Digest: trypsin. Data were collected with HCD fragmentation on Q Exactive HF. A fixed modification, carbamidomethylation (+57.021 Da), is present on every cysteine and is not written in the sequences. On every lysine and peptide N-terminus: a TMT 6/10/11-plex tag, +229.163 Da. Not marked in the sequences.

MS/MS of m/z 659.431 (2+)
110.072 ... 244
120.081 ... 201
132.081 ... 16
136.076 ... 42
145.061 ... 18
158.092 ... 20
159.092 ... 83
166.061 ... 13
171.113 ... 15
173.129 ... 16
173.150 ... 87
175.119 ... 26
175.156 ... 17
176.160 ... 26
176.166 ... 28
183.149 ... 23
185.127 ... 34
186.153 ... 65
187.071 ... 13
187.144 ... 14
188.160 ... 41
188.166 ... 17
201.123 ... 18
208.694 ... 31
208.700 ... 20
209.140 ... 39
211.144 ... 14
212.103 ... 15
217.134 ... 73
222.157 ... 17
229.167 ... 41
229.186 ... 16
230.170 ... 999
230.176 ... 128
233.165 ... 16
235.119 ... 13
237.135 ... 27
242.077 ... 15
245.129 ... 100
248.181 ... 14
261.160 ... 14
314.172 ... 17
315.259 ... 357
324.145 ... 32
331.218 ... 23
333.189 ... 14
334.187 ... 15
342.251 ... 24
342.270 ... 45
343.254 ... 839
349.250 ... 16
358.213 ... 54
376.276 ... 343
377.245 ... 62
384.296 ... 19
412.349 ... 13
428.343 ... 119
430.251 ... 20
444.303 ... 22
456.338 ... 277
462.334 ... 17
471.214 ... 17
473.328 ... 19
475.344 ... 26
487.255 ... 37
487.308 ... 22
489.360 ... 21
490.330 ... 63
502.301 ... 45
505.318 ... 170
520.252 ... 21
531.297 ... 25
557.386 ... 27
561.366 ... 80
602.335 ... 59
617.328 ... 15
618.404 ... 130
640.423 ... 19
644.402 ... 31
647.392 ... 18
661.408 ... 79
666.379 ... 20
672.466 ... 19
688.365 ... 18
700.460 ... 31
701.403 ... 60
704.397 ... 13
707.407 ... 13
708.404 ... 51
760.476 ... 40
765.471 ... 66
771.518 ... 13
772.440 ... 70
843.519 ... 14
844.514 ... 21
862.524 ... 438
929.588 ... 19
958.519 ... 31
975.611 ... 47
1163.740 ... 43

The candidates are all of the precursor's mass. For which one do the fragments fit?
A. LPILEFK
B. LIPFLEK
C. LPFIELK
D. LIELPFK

The answer is B.

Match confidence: 0.99
Annotation: 120.081 is immonium F | 183.149 is int(IP-CO) | 211.144 is int(IP) | 217.134 is int(PF-CO) | 230.170 is cleaved tag | 233.165 is int(FL-CO) | 245.129 is int(PF) | 261.160 is int(FL) | 315.259 is a1 | 343.254 is b1 | 358.213 is int(IPF) | 376.276 is y1 | 428.343 is a2 | 456.338 is b2 | 487.255 is int(PFLE) | 487.308 is y2-H2O | 505.318 is y2 | 618.404 is y3 | 672.466 is a4 | 700.460 is b4 | 765.471 is y4 | 844.514 is y5-H2O | 862.524 is y5 | 975.611 is y6